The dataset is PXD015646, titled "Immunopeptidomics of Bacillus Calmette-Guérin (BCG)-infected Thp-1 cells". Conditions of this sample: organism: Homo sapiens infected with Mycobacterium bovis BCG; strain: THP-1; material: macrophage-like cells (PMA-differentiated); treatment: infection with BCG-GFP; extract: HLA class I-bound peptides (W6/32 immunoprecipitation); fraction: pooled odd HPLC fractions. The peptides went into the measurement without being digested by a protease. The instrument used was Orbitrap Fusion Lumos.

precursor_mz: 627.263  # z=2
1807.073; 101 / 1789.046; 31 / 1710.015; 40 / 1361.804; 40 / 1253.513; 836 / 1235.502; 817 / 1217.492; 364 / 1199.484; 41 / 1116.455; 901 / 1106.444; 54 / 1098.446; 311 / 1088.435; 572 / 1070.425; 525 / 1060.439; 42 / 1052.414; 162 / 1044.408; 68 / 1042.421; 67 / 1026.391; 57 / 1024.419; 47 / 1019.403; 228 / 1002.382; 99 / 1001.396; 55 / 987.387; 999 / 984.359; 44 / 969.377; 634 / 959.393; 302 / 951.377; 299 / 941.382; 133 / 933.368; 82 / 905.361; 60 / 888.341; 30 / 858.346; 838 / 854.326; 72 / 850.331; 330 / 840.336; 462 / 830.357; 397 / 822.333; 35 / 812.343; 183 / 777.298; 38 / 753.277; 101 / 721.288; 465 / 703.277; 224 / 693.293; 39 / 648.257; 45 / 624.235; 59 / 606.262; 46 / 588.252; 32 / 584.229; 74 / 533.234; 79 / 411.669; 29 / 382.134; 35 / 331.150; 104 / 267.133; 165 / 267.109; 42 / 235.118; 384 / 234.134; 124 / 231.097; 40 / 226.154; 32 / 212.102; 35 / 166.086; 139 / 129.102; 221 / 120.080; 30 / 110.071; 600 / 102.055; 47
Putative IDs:
1. HPNQEDHETF 0.99
Mods: none; Theoretical neutral mass: 1252.5109 Da; Explained intensity: 73%; Bonds covered: 9 of 9; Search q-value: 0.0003; Observed mass: 1252.511 Da; Residues whose order the peaks leave open: none
Interpreted peaks: y1 (166.086), y2 (267.133), y4 (533.234), y5 (648.257), y6 (777.298), y7 (905.361), y8 (1019.403), y9 (1116.455), b2 (235.118), b5 (606.262), b6 (721.288), b7 (858.346), b8 (987.387), b9 (1088.435), y7-NH3 (888.341), y8-H2O (1001.396), y8-NH3 (1002.382), y9-H2O (1098.446), b3-H2O (331.150), b5-H2O (588.252), b6-H2O (703.277), b7-H2O (840.336), b8-H2O (969.377), b9-H2O (1070.425), a6 (693.293), a7 (830.357), a8 (959.393), a9 (1060.439), prec (1253.513), internal PN (212.102), internal ET (231.097), internal HE (267.109), internal EDH (382.134), internal PNQED (584.229), imm(E) (102.055), imm(H) (110.071), imm(F) (120.080)